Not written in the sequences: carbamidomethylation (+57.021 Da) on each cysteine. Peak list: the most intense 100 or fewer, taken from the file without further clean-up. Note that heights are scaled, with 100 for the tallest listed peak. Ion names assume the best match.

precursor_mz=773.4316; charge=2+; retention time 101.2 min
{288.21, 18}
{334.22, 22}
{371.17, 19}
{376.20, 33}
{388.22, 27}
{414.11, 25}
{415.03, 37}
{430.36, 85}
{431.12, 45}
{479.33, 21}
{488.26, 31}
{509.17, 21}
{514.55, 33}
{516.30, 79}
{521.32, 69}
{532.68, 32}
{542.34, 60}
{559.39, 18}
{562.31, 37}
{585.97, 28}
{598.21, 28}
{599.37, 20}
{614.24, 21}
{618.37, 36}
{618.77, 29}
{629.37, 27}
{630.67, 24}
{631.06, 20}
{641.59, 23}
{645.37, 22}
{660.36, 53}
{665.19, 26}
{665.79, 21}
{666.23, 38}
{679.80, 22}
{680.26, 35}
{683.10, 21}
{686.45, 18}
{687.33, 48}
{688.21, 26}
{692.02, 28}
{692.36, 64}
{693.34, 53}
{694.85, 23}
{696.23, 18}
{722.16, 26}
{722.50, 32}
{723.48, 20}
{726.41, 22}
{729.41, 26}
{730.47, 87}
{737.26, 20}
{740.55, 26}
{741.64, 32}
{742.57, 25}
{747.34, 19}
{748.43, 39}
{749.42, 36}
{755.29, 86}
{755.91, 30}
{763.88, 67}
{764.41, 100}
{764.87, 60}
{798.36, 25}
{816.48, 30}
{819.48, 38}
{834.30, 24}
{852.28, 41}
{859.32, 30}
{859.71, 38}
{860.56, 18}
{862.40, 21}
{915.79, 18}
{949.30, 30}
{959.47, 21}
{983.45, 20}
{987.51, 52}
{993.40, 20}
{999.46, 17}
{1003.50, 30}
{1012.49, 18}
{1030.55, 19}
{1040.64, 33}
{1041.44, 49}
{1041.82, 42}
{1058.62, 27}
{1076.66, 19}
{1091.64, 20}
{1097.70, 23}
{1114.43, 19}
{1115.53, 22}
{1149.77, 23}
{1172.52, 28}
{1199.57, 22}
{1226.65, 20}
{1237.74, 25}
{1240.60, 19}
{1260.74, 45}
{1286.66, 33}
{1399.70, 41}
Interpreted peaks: y3 +QLK at 388.22, y4 +Q at 516.30, y5 +L at 629.37, y6 +T at 730.47, y7 +E at 859.32, y7^2 at 430.36, y8 +Q at 987.51, y9 +A at 1058.62, y10 +N at 1172.52, y11^2 +F at 660.36, b4 at 488.26, b5 +A at 559.39, b6 +Q at 687.33, b7 +E at 816.48, b9 +TL at 1030.55, b11 +QQ at 1286.66, b12 +L at 1399.70, y3-17 at 371.17, b7-18 at 798.36, b9-18 at 1012.49, precursor-18^2 at 764.41, b6 iso1 at 688.21
Potential peptides: {"LLFNAQETLQQLK": 0.99}
Calculated mass: 1544.8562 Da | Error: -4.9 ppm | Share of listed intensity explained: 28% | Cleavages seen: 11 of 12 | Protein: ubiquitinyl hydrolase 1 (AB1Y20_019635, A0AB34JUM4) | Position in protein: 3294-3306 | Observed mass: 1544.849 Da | Order not shown by the fragments: none

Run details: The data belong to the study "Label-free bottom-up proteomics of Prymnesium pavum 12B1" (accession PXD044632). Sample source (organism): Prymnesium parvum. Sample conditions: strain: 12B1; material: lyophilized cell pellet; extract: tryptic peptides (urea/SDS lysate). Digestion: trypsin. MS2 spectra: CID, acquired on Orbitrap Fusion. Low-resolution MS/MS; allow 0.5 m/z on fragment masses.